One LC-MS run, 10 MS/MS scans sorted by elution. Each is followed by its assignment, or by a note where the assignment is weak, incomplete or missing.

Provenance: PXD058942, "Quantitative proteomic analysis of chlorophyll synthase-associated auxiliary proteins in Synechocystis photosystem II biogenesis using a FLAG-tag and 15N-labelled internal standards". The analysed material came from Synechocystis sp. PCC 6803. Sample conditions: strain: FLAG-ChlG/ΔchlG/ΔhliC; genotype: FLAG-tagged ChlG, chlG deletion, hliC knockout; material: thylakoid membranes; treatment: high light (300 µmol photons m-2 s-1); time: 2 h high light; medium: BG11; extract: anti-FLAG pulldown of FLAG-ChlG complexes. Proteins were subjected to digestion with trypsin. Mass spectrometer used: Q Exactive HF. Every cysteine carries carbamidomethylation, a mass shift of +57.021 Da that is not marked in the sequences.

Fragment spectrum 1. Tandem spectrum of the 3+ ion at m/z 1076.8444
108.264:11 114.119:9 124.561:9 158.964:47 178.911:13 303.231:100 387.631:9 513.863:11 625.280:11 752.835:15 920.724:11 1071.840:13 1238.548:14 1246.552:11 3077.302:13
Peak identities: 752.835 b(12)^2; 1238.548 b(10); 1246.552 b(22)^2
Sequence: KQELM[Oxidation]TEYQAHETDTGSADLQVAFLTER as its M+1 isotope (tentative)

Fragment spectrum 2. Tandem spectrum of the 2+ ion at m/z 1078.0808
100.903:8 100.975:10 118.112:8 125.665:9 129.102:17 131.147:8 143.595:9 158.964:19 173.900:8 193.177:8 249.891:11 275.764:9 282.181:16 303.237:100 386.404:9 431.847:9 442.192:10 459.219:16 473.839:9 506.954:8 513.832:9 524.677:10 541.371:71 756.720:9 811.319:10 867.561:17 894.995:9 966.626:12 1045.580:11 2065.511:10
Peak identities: 129.102 y(1)-H2O; 282.181 internal PLA; 442.192 b(4)-NH3; 459.219 b(4); 541.371 y(5); 867.561 y(8); 966.626 y(9); 1045.580 precursor-CH4SO^2
Sequence: ESKNPEM[Oxidation]QEVVINVPLAIK as its M+1 isotope (tentative)

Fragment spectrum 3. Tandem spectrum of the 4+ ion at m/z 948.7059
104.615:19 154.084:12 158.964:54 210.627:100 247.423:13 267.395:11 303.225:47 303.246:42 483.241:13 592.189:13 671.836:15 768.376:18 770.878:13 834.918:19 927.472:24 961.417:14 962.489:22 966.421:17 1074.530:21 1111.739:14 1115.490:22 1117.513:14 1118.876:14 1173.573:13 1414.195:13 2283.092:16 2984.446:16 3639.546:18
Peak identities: 768.376 y(6); 770.878 y(13)^2; 961.417 b(18)-NH3^2; 962.489 y(17)^2; 966.421 b(9)-H2O; 1115.490 y(9); 1117.513 b(21)-NH3^2
Sequence: ESGPAEEQRPLDQSDEVAALQAQLLAM[Oxidation]EQEHQAR as its M+1 isotope (tentative)

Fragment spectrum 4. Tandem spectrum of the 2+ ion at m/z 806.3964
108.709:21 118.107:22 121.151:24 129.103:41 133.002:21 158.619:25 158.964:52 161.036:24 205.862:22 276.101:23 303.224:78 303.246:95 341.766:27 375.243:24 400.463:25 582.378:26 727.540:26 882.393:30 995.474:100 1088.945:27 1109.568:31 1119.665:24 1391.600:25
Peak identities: 882.393 y(7); 995.474 y(8)
Sequence: GAVM[Oxidation]QLLTEAYENR as its M+1 isotope (tentative)

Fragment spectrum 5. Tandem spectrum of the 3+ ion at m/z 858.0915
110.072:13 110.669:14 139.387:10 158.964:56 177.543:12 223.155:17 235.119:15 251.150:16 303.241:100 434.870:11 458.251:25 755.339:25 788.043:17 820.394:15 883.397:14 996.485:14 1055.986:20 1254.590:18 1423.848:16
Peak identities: 110.072 H immonium; 458.251 y(3); 755.339 y(5); 883.397 y(6); 996.485 y(7); 1055.986 y(17)^2
Sequence: IPHLSWEGEAVVQEIQCHPWR as its M+1 isotope (good)

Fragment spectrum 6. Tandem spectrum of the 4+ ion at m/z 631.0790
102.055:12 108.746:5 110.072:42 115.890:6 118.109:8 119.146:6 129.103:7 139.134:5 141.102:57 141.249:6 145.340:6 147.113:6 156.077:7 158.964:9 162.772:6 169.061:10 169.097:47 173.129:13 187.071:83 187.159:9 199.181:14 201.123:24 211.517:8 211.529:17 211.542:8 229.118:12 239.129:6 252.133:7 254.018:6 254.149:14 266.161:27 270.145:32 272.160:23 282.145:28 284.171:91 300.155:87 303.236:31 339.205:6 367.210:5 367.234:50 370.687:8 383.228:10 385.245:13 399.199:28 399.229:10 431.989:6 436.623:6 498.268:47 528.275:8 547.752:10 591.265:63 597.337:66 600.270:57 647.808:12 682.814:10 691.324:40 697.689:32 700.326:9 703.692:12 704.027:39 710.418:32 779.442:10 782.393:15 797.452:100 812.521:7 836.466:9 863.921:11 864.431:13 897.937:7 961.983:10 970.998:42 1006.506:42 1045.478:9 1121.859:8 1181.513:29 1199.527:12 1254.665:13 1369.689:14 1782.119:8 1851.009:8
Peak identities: 102.055 a(1); 110.072 H immonium; 129.103 y(1)-H2O; 141.102 internal PA-CO; 147.113 y(1); 169.061 b(2)-H2O; 169.097 internal PA; 173.129 internal SI-CO; 187.071 b(2); 201.123 internal SI; 252.133 internal PAT-H2O; 266.161 y(2)-H2O; 270.145 internal PAT; 272.160 a(3); 282.145 b(3)-H2O; 284.171 y(2); 300.155 b(3); 383.228 internal IPAT; 399.199 y(3); 399.229 y(7)^2; 498.268 y(4); 597.337 y(5); 703.692 y(20)^3; 710.418 y(6); 779.442 y(7)-H2O; 782.393 y(15)^2; 797.452 y(7); 863.921 y(16)^2; 897.937 b(18)-NH3^2; 961.983 y(18)-H2O^2; 970.998 y(18)^2; 1006.506 y(19)^2; 1254.665 y(12); 1369.689 y(13)
Sequence: EGLIPATLYGHN[Deamidated]GAESISLVVDHK (good)

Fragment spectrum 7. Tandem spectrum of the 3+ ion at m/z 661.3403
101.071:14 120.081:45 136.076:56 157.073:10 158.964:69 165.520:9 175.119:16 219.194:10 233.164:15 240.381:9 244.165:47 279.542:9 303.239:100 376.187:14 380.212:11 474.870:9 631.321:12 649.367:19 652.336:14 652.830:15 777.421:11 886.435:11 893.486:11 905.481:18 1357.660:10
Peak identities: 101.071 Q immonium; 120.081 F immonium; 175.119 y(1); 233.164 a(2); 376.187 b(3); 380.212 y(6)-H2O^2; 649.367 y(5); 777.421 y(6); 905.481 y(7)
Sequence: FLDLQENSQQQDVFLR as its M+2 isotope (good)

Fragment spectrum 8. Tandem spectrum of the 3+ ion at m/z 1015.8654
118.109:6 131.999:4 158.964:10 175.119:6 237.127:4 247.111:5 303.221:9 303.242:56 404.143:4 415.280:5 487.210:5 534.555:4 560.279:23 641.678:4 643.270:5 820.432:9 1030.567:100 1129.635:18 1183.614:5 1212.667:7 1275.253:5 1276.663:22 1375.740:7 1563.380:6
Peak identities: 175.119 y(1); 247.111 internal VM[Oxidation]; 560.279 y(5); 643.270 b(8)-H2O; 820.432 y(7); 1030.567 y(9); 1129.635 y(10); 1212.667 y(11)-CH4SO; 1276.663 y(11); 1375.740 y(12)
Sequence: GDTATGGTKPAILETGAQVM[Oxidation]VPLFIAQGER as its M+1 isotope (good)

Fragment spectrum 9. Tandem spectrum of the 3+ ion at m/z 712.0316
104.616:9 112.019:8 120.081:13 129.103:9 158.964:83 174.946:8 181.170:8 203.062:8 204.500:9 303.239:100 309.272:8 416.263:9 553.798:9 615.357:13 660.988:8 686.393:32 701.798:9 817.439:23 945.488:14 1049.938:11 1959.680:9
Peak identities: 120.081 F immonium; 416.263 y(4); 615.357 y(6); 686.393 y(7); 817.439 y(8); 945.488 y(9)
Sequence: DKAPSAQETFLQMAQAAGLR as its M+1 isotope (good)

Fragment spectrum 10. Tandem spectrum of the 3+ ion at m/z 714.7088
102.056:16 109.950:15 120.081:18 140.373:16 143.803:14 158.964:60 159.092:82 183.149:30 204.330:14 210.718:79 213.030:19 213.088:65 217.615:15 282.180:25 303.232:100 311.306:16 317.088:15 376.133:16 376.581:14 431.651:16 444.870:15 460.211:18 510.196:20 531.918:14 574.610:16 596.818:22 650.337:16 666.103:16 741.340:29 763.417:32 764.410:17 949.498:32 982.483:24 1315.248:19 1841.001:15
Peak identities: 102.056 E immonium; 120.081 F immonium; 159.092 W immonium; 282.180 internal PLA; 596.818 y(12)^2; 650.337 b(6); 741.340 y(7); 763.417 b(7); 949.498 b(8); 982.483 y(10)
Sequence: KM[Oxidation]LGGFLWPLAAVGEYTSGK as its M+1 isotope (good)